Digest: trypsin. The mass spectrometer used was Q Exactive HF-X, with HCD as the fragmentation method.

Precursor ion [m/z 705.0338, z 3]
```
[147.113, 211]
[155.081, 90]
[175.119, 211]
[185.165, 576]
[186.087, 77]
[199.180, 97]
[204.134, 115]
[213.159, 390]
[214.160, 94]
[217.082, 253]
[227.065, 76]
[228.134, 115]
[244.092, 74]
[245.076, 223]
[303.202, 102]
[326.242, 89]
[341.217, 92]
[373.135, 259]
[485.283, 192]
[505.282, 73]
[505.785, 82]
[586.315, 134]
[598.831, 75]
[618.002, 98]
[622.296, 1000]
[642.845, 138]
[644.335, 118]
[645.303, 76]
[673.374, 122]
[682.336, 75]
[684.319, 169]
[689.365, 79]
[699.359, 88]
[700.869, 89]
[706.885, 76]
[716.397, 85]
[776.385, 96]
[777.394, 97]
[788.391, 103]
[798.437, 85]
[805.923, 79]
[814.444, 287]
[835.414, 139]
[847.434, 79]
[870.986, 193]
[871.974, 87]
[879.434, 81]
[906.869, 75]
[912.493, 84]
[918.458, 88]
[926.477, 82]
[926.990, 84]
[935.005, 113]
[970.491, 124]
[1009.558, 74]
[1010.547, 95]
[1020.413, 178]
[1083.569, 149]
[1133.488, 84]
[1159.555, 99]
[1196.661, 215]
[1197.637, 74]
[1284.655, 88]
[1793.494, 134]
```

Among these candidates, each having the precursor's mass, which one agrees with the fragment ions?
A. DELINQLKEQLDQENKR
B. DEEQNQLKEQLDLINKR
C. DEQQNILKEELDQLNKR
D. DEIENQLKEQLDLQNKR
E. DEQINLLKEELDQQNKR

E

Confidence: 0.99
Assignments:
- 175.12: y1 +R
- 673.37: y5
- 788.39: y6 +D
- 1159.56: y9 +EEL
- 644.34: y10++ +K
- 700.87: y11++ +L
- 814.44: y13++ +NL
- 870.99: y14++ +I
- 935.01: y15++ +Q
- 245.08: b2 +DE
- 373.14: b3 +Q
- 1083.57: b9
- 805.92: y13-NH3++
- 227.07: b2-H2O
- 776.39: b13-NH3++
- 217.08: a2
- 699.36: prec-NH3+++
- 341.22: internal INL